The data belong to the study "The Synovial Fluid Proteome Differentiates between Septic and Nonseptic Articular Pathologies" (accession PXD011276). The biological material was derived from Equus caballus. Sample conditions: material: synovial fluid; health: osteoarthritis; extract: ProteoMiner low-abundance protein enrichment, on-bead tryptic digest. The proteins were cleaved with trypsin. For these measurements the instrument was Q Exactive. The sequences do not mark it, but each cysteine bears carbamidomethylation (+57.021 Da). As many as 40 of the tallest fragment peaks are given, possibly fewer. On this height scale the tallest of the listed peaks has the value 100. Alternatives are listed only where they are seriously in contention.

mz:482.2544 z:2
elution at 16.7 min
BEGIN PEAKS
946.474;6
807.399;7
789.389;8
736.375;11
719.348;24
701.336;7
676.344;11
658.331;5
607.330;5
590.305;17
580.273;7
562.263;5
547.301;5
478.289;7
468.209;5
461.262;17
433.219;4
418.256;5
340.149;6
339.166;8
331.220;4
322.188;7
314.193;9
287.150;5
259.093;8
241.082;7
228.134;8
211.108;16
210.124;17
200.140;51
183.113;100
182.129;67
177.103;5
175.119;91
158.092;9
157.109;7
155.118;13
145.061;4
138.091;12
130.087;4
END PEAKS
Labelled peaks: 175.12 -> y1; 331.22 -> y2; 478.29 -> y3; 607.33 -> y4; 736.38 -> y5; 228.13 -> b2; 789.39 -> b6; 157.11 -> y1-18; 158.09 -> y1-17; 314.19 -> y2-17; 461.26 -> y3-17; 590.31 -> y4-17; 719.35 -> y5-17; 210.12 -> b2-18; 211.11 -> b2-17; 339.17 -> b3-18; 340.15 -> b3-17; 468.21 -> b4-18; 200.14 -> a2; 241.08 -> int(EE-18); 259.09 -> int(EE); 433.22 -> int(EFR); 562.26 -> int(EEFR)
Proposed sequence: QVEEFRR - secure
Elemental formula: C41H66N14O13
Theoretical neutral mass: 962.4934 Da
Error: +0.9 ppm
Bonds covered: 5 of 6
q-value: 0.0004
Organism: Equus caballus
Measured neutral mass: 962.494 Da